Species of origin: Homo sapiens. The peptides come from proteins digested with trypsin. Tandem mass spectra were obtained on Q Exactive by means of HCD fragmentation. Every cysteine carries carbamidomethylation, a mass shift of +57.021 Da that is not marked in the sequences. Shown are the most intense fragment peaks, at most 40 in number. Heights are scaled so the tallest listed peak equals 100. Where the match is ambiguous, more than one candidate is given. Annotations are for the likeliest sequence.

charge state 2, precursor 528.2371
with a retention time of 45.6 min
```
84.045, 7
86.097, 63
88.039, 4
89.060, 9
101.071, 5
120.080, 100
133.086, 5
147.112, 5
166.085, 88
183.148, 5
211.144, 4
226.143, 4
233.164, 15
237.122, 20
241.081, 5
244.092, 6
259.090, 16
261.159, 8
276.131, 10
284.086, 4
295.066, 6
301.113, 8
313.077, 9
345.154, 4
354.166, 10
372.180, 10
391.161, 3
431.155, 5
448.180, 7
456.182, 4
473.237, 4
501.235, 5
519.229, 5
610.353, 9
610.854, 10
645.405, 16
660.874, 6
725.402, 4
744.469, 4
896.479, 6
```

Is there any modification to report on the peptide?
No modifications to list.

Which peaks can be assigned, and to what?
84.045 imm E-H2O, 86.097 imm L/I, 88.039 imm D, 101.071 imm Q, 120.080 imm F, 166.085 y1+, 233.164 internal LF-CO, 237.122 y2+, 241.081 b2-H2O+, 244.092 internal GDA, 259.090 b2+, 261.159 internal LF, 301.113 internal QGD, 354.166 b3-H2O+, 372.180 b3+, 391.161 y4-H2O+, 448.180 internal FQGD, 501.235 b4-H2O+, 519.229 precursor-H2O++

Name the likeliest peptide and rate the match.
EELFQGDAF (0.98)

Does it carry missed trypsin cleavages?
None present.

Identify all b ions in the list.
b2 and b3.